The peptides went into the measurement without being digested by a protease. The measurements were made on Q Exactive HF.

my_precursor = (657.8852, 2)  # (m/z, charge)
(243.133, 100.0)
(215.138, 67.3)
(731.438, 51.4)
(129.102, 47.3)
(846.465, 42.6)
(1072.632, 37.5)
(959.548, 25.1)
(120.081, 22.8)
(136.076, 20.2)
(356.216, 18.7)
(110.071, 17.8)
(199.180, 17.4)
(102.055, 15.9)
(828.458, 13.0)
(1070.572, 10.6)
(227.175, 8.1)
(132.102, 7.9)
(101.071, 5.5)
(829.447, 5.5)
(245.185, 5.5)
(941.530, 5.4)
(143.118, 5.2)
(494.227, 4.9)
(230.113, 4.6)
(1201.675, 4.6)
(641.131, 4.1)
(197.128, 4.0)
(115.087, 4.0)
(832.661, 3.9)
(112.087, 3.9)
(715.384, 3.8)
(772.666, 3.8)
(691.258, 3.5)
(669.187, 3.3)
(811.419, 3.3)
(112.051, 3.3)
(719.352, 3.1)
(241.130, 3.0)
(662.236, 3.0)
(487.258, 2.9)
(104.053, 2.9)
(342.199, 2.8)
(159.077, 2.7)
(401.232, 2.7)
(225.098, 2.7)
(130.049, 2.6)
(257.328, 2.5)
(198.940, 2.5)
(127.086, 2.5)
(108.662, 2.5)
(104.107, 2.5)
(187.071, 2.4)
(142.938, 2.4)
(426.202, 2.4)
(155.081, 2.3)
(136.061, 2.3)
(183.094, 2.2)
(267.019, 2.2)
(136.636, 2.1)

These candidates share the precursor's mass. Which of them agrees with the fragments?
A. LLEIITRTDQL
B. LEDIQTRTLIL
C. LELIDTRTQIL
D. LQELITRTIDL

Result: C, LELIDTRTQIL. Count the b and y ions that match: 6 for A, 6 for B, 10 for C and 2 for D.

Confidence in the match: 99%
Fragment assignments:
mz,ion
101.07,immonium Q
102.06,immonium E
112.09,immonium R-NH3
132.10,y1
215.14,a2
227.18,y2-H2O
230.11,internal TQ
243.13,b2
245.19,y2
342.20,internal LID
356.22,b3
487.26,internal TRTQ
731.44,y6
828.46,y7-H2O
846.47,y7
941.53,y8-H2O
959.55,y8
1070.57,b9
1072.63,y9
1201.68,y10